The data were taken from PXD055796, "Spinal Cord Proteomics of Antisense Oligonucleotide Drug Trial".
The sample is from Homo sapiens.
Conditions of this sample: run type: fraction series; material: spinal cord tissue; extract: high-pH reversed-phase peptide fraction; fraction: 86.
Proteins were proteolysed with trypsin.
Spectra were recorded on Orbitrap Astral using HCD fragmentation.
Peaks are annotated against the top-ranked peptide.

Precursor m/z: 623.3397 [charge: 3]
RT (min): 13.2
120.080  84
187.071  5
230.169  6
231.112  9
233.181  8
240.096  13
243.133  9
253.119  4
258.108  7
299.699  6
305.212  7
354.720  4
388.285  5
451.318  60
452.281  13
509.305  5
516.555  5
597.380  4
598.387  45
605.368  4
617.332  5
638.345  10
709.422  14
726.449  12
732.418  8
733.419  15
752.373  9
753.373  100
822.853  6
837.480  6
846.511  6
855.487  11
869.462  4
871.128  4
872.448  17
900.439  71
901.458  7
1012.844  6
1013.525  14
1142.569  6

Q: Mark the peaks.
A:
120.080,imm(F)
187.071,int. GE
240.096,int. EQ-H2O
243.133,int. IE
258.108,int. EQ
299.699,y(2)^2
305.212,cleaved tag
451.318,y(1)
452.281,b(1)
509.305,b(2)
598.387,y(2)
617.332,precursor-H2O^3
638.345,b(3)
709.422,y(3)-NH3
726.449,y(3)
753.373,b(4)
837.480,y(4)-H2O
855.487,y(4)
872.448,a(5)
900.439,b(5)
1013.525,b(6)
1142.569,b(7)

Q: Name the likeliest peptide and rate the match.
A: (+304.21)-FGEDFIEQFK(+304.21)
Assignment confidence: near certain

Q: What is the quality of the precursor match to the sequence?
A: Calculated m/z: 623.3410; error: -2.2 ppm.

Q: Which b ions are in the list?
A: b1, b2, b3, b4, b5, b6 and b7.

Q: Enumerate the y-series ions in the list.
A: y1, y2, y3 and y4.